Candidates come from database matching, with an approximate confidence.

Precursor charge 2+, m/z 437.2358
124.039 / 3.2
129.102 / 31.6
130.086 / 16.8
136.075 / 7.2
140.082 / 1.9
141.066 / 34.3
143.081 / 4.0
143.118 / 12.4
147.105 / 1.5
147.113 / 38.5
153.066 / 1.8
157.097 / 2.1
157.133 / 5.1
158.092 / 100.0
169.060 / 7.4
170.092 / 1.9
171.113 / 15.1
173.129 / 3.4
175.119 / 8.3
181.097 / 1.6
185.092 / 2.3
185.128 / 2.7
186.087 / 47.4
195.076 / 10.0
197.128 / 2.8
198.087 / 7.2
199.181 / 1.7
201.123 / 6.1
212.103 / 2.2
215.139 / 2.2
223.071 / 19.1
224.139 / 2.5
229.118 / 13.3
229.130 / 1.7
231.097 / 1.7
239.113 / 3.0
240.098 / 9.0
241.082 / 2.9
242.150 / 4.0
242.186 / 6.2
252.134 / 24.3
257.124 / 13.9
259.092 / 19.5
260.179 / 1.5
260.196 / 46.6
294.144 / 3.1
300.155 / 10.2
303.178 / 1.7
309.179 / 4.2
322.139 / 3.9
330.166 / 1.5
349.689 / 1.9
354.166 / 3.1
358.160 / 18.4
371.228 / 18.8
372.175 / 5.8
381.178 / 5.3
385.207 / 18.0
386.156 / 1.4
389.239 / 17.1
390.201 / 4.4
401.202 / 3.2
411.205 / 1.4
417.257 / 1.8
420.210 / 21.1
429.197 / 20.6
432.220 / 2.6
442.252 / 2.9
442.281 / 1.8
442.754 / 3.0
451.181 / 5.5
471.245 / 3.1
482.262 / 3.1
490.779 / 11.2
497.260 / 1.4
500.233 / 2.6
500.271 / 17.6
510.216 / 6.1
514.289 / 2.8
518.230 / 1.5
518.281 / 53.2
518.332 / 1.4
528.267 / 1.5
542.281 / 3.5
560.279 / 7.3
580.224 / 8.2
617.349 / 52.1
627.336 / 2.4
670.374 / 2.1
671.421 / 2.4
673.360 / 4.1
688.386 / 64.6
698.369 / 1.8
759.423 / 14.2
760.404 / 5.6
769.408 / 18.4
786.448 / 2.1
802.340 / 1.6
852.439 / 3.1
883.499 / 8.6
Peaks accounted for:
y1	147.113
y2	260.196
y3	389.239
y4	518.281
y5	617.349
y5 2+	309.179
y6	688.386
y7	759.423
b2	186.087
b3	257.124
y1-H2O	129.102
y1-NH3	130.086
y2-H2O	242.186
y3-H2O	371.228
y4-H2O	500.271
y6-H2O	670.374
b2-NH3	169.060
b3-H2O	239.113
b3-NH3	240.098
a2	158.092
a3	229.130
internal AA	143.081
internal AV-CO	143.118
internal AV	171.113
internal VE-CO	201.123
internal VE	229.118
internal EE-CO	231.097
internal EE-H2O	241.082
internal AAV	242.150
internal EE	259.092
internal AVE	300.155
internal EEL-H2O	354.166
internal VEE	358.160
internal EEL	372.175
internal AVEE	429.197
internal VEEL	471.245
Top candidate: NAAVEELK
Assignment confidence: 99%
Molecular formula: C37H64N10O14; Calculated monoisotopic mass: 872.4603 Da; Precursor error: -3.8 ppm; Share of listed intensity explained: 68%; Bond coverage: 7 of 7; Precursor neutral mass: 872.457 Da; Residues the ladder does not order: none

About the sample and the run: The sample derives from Marchantia polymorpha. The protease used was trypsin. Peptides were fragmented with HCD and the spectra were recorded on Orbitrap Exploris 480.